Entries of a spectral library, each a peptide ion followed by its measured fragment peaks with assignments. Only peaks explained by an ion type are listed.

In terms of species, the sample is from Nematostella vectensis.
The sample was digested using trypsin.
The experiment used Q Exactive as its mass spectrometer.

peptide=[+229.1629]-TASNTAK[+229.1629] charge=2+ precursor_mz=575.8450
230.169/100.0 "tag ion"
303.221/11.9 "a1"
331.216/28.9 "b1"
374.258/6.6 "a2"
376.274/36.2 "y1"
384.242/2.2 "b2-H2O"
402.253/16.5 "b2"
447.311/18.1 "y2"
461.291/2.6 "a3"
489.285/9.6 "b3"
530.349/3.0 "y3-H2O"
548.358/12.9 "y3"
603.327/13.0 "b4"
645.375/2.8 "y4-NH3"
662.399/12.9 "y4"
676.380/5.8 "a5"
686.365/2.4 "b5-H2O"
704.374/15.9 "b5"
747.419/3.5 "a6"
749.432/20.9 "y5"
757.400/2.3 "b6-H2O"
775.411/13.6 "b6"
820.468/26.8 "y6"
Estimated probability: 99%

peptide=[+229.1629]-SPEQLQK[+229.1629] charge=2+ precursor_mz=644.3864
101.071/6.6 "imm(Q)"
199.107/4.2 "internal PE-CO"
227.102/5.5 "internal PE"
230.169/100.0 "tag ion"
242.150/1.8 "internal QL"
289.206/22.6 "a1"
317.201/60.6 "b1"
355.160/11.3 "internal PEQ"
376.275/32.3 "y1"
468.245/2.0 "internal PEQL"
486.289/8.7 "y6 2+"
486.323/2.0 "y2-H2O"
504.333/22.3 "y2"
515.301/3.5 "a3"
543.297/14.0 "b3"
596.304/3.0 "internal PEQLQ"
617.417/16.6 "y3"
671.353/15.9 "b4"
727.459/1.8 "y4-H2O"
745.474/13.4 "y4"
756.442/4.3 "a5"
784.437/11.2 "b5"
874.516/5.6 "y5"
884.499/2.9 "a6"
912.496/9.0 "b6"
971.568/59.2 "y6"
Estimated probability: 99%

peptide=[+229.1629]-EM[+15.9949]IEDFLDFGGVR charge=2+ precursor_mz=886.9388
102.054/2.8 "imm(E)"
112.086/2.9 "imm(R-NH3)"
120.080/19.8 "imm(F)"
158.092/8.8 "y1-NH3"
175.118/33.1 "y1"
230.169/37.5 "tag ion"
257.160/4.1 "y2-NH3"
314.181/4.1 "y3-NH3"
331.217/26.2 "a1"
359.211/30.0 "b1"
371.201/5.8 "y4-NH3"
388.228/6.2 "y4"
442.248/13.1 "b2-CH4SO"
506.245/5.5 "b2"
518.268/7.0 "y5-NH3"
535.296/100.0 "y5"
555.331/6.3 "b3-CH4SO"
633.296/2.7 "y6-NH3"
650.321/3.6 "y6"
684.375/9.2 "b4-CH4SO"
763.407/3.3 "y7"
799.399/38.8 "b5-CH4SO"
863.396/8.1 "b5"
910.473/36.5 "y8"
946.468/11.9 "b6-CH4SO"
1010.466/5.4 "b6"
1025.501/11.1 "y9"
1059.549/5.4 "b7-CH4SO"
1154.541/9.6 "y10"
1174.578/39.0 "b8-CH4SO"
1238.573/8.1 "b8"
1267.627/8.8 "y11"
1350.663/20.1 "y12-CH4SO"
1378.659/3.7 "b10-CH4SO"
1435.683/4.3 "b11-CH4SO"
Estimated probability: 99%

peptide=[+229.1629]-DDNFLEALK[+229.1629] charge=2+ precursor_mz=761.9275
102.055/34.4 "imm(E)"
120.081/56.4 "imm(F)"
230.169/100.0 "tag ion"
345.196/30.4 "b1"
376.275/53.2 "y1"
460.223/34.3 "b2"
489.357/14.7 "y2"
560.396/20.9 "y3"
574.265/14.2 "b3"
671.425/8.5 "y4-H2O"
689.436/11.4 "y4"
693.337/10.5 "a4"
721.335/14.8 "b4"
753.414/18.2 "precursor-NH3 2+"
834.414/11.9 "b5"
963.459/22.6 "b6"
1034.495/20.0 "b7"
1063.635/7.9 "y7"
1147.580/7.8 "b8"
Estimated probability: 99%

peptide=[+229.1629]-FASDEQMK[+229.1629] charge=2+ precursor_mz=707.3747
230.169/100.0 "tag ion"
349.242/15.5 "a1"
376.274/28.0 "y1"
377.237/28.8 "b1"
420.279/5.5 "a2"
448.274/16.2 "b2"
507.314/17.7 "y2"
535.306/6.5 "b3"
618.345/3.2 "y3-NH3"
632.321/1.1 "b4-H2O"
635.372/12.7 "y3"
650.332/38.5 "b4"
746.404/4.2 "y4-H2O"
751.378/4.4 "a5"
764.414/23.6 "y4"
779.373/15.1 "b5"
879.441/12.5 "y5"
907.432/18.0 "b6"
966.472/14.9 "y6"
1010.479/2.3 "a7"
1037.509/21.0 "y7"
1038.471/8.8 "b7"
Estimated probability: 99%

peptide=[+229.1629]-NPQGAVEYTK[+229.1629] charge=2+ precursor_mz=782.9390
230.169/100.0 "tag ion"
283.138/4.0 "internal PQG"
316.217/20.9 "a1"
344.211/59.2 "b1"
354.175/4.7 "internal PQGA"
376.274/24.6 "y1"
441.264/4.5 "b2"
453.244/4.1 "internal PQGAV"
477.321/13.3 "y2"
569.322/8.0 "b3"
611.332/4.0 "y9 2+"
626.343/5.0 "b4"
640.384/17.2 "y3"
669.384/4.1 "a5"
697.379/9.7 "b5"
769.425/16.0 "y4"
774.423/14.8 "precursor-NH3 2+"
796.446/7.4 "b6"
868.493/9.6 "y5"
925.491/8.5 "b7"
996.552/18.6 "y7"
1088.552/4.6 "b8"
1221.662/37.9 "y9"
Estimated probability: 99%